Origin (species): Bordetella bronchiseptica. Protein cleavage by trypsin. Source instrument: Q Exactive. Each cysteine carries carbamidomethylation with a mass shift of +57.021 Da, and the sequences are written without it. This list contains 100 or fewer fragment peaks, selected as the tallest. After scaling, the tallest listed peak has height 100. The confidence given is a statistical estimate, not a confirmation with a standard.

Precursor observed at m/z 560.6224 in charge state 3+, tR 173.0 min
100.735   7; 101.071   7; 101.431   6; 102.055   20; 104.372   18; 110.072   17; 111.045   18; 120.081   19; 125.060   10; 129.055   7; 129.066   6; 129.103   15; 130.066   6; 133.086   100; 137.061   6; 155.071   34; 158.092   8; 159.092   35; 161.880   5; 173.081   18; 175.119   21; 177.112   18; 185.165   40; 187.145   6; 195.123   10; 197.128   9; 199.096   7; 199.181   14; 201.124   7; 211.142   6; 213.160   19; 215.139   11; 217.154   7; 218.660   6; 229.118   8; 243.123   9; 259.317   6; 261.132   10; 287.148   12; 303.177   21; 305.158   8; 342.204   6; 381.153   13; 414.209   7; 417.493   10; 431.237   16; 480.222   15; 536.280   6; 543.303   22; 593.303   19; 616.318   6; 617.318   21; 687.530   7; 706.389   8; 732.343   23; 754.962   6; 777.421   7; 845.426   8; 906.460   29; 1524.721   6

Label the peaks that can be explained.
- y1 +R, 175.119
- y3 +GA, 303.177
- y4 +Q, 431.237
- y5 +W, 617.318
- y6 +D, 732.343
- y7 +I, 845.426
- b2 +AG, 129.066
- b4 +HD, 381.153
- b5 +V, 480.222
- b6 +L, 593.303
- b7 +L, 706.389
- y1-NH3, 158.092
- y4-NH3, 414.209
- b11-H2O^2, 616.318
- a2, 101.071
- immonium E, 102.055
- immonium H, 110.072
- immonium W, 159.092

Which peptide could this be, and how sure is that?
- AGHDVLLEIDWQGAR (near certain)